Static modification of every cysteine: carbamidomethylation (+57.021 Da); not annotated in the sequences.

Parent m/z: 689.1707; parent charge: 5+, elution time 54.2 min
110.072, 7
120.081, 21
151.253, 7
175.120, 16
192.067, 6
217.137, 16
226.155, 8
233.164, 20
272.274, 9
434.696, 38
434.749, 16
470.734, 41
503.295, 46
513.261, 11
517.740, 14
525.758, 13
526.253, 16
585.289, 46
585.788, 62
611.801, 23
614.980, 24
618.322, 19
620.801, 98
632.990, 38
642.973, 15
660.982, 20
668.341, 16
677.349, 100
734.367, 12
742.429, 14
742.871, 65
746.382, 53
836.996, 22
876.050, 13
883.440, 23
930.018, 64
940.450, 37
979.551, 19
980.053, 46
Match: FIDPKKIKVFVLDEADVMIATQGHQDQSIR
ID confidence: 0.90
Close rivals: none
Monoisotopic mass: 3440.8126 Da | Share of listed intensity explained: 73% | Backbone bonds with an ion: 12 of 29 | Observed mass: 3440.817 Da | Order not shown by the fragments: F1-E14, A15-D16, T21-Q22, Q27-I29
Explained peaks: 175.120 is y1, 503.295 is y4, 618.322 is y5, 746.382 is y6, 883.440 is y7, 940.450 is y8, 470.734 is y8++, 585.289 is y10++, 620.801 is y11++, 677.349 is y12++, 742.871 is y13++, 836.996 is b14++, 930.018 is b16++, 979.551 is b17++, 525.758 is y9-H2O++, 526.253 is y9-NH3++, 611.801 is y11-H2O++, 668.341 is y12-H2O++, 233.164 is a2, 226.155 is internal PK, 110.072 is Imm-H, 120.081 is Imm-F, 585.788 is y10++ 13C

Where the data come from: Biological source: Homo sapiens. Protease: trypsin. For these spectra the fragmentation method was HCD.